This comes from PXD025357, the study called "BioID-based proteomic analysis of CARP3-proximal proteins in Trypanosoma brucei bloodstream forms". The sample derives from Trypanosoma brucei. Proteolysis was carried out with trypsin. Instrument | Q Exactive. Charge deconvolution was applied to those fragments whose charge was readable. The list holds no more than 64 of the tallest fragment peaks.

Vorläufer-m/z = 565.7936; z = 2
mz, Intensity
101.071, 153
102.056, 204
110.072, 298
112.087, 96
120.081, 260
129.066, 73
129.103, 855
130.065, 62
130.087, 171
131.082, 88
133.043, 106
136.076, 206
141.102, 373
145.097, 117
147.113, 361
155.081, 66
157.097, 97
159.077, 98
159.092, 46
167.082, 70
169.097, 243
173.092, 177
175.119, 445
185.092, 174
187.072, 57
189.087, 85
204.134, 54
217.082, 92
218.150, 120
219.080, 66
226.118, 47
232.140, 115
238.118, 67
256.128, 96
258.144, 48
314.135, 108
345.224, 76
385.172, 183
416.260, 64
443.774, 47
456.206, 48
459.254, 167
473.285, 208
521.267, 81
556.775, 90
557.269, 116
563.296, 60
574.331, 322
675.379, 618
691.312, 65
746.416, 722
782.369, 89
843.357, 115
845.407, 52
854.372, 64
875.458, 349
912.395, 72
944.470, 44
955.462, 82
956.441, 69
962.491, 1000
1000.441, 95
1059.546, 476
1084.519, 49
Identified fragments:
| m/z | ion |
|---|---|
| 962.491 | y10 |
| 746.416 | y8 |
| 675.379 | y7 |
| 1059.546 | y11 |
| 175.119 | y1 |
| 141.102 | a2 |
| 875.458 | y9 |
| 574.331 | y6 |
| 169.097 | b2 |
| 473.285 | y5 |
| 102.056 | Imm-E |
| 385.172 | b4 |
| 173.092 | internal-AT |
| 185.092 | internal-PS |
| 101.071 | internal-GA-CO |
| 145.097 | internal-AT-CO |
| 232.140 | y2 |
| 314.135 | internal-PSE |
| 159.077 | internal-TG |
| 157.097 | internal-PS-CO |
| 256.128 | b3 |
| 112.087 | Imm-R-NH3 |
| 217.082 | internal-SE |
| 131.082 | internal-TG-CO |
| 189.087 | internal-SE-CO |
| 521.267 | y11-H2O++ |
| 345.224 | y3 |
| 129.066 | internal-GA |
| 167.082 | internal-PS-H2O |
| 238.118 | b3-H2O |
| 155.081 | internal-AT-H2O |
| 416.260 | y4 |
| 456.206 | b5 |
Sequence: APSEATTGAIGR [99%]
Modified residues: none | Calculated monoisotopic mass: 1129.5728 Da | Error: -0.1 ppm | Matched intensity: 64% | Bonds covered: 11 of 11 | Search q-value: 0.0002 | Protein: TatD related DNase (Tb03.48O8.150, Q582X8) | Position in protein: 292-303